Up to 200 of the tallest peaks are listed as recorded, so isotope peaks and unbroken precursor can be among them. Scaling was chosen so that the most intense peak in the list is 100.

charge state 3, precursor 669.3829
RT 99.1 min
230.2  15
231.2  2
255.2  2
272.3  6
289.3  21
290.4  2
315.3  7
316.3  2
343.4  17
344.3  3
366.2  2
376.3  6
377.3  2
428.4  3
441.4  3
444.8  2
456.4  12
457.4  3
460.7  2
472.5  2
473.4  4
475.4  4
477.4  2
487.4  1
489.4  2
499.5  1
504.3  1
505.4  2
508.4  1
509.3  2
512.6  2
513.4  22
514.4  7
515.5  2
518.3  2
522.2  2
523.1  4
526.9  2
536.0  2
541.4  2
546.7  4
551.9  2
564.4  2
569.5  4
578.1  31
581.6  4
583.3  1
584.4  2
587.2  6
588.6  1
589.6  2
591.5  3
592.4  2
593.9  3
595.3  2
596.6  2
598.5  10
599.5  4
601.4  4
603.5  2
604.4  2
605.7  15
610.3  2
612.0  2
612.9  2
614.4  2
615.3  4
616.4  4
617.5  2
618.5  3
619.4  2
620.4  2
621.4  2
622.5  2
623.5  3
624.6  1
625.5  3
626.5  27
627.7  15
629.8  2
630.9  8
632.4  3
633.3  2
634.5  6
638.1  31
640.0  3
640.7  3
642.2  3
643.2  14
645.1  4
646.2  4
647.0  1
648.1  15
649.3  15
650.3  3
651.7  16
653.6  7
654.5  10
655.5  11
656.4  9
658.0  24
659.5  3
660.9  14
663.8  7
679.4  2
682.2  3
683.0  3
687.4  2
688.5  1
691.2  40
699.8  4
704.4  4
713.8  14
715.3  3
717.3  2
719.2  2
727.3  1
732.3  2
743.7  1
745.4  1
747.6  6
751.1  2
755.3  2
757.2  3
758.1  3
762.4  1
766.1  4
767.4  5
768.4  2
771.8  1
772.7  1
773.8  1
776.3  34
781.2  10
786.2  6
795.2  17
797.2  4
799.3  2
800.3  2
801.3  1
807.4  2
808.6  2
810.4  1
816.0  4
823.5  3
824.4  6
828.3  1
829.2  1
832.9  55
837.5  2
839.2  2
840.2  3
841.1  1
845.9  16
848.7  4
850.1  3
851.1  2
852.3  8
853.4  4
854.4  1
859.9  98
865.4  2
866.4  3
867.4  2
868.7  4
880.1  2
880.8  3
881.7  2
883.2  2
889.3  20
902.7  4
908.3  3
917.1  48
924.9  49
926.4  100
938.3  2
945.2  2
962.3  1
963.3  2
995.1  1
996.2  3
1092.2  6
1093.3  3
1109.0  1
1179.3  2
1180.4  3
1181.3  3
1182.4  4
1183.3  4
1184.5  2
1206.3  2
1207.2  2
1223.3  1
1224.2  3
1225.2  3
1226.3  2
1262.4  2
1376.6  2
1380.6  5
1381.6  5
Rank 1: (tmt)-LIGIPEK(tmt)ESYENR - very strong
Mods: a TMT 6/10/11-plex tag on the N-terminus and a TMT 6/10/11-plex tag on K7
Chemical formula: C84[13C]8H150N20[15N]2O27
Precursor error: +0.9 ppm
Bond coverage: 9 of 12
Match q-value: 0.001
Protein's organism: Homo sapiens
Observed mass: 2005.127 Da
Fragment matches:
mz,ion
859.9,b11^2
832.9,y12^2
691.2,y9^2
776.3,y11^2
578.1,y7^2
626.5,b4
513.4,b3
289.3,y2
795.2,b10^2
343.4,b1
605.7,b7^2
713.8,b9^2
456.4,b2
598.5,a4
315.3,a1
514.4,b3 iso1
457.4,b2 iso1

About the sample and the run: In terms of species, the sample is from Homo sapiens. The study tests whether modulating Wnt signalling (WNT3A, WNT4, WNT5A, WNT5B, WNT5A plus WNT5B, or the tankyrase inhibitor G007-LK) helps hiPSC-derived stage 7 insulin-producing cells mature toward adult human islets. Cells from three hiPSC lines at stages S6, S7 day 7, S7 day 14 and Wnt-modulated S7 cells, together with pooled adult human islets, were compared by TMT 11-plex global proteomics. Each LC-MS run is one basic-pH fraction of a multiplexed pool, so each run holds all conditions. Experimental condition: run type: fraction series; material: hiPSC-derived pancreatic endocrine cells and adult pancreatic islets (mixed in TMT pool); extract: basic pH reversed-phase peptide fraction. Digested with trypsin. Note that the data were acquired on Orbitrap Fusion with CID fragmentation. The fragment scans are low resolution (about ±0.5 m/z).